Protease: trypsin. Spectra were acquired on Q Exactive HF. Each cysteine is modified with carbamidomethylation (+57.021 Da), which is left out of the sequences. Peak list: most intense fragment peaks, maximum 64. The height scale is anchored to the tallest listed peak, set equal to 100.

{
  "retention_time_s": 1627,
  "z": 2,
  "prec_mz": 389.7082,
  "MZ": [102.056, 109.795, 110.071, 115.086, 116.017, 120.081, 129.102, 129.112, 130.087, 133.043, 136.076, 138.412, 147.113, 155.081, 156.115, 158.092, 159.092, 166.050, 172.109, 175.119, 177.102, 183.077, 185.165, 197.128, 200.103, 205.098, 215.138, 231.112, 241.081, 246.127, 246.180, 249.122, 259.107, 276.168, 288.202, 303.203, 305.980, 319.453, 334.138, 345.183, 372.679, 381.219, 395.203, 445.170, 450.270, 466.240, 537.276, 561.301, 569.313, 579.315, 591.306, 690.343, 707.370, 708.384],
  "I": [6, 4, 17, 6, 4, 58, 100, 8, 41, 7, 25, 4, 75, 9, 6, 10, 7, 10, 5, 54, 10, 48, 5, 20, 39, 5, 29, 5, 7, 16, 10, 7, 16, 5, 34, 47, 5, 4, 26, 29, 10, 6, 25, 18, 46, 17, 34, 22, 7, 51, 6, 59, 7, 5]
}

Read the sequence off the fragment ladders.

The precursor's neutral mass is 777.402 Da, given m/z 389.7082 and charge 2+.

From the C-terminus, the y series, with water plus one proton (19.018) as its origin:
y1 147.113: +128.095 = K
y2 246.180: +99.067 = V
y3 303.203: +57.023 = G
y4 450.270: +147.067 = F
y5 579.315: +129.045 = E
y6 707.370: +128.055 = Q
Last y ion to whole peptide (MH+): 71.04 = A

The match is AQEFGVK (calculated mass 777.402 Da).

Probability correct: 0.99
Explained peaks: 102.056 [immonium E], 120.081 [immonium F], 129.102 [y1-H2O], 130.087 [y1-NH3], 147.113 [y1], 172.109 [a2], 177.102 [int. FG-CO], 183.077 [b2-NH3], 200.103 [b2], 205.098 [int. FG], 246.180 [y2], 303.203 [y3], 334.138 [int. EFG], 345.183 [y6-H2O^2], 450.270 [y4], 561.301 [y5-H2O], 579.315 [y5], 690.343 [y6-NH3], 707.370 [y6]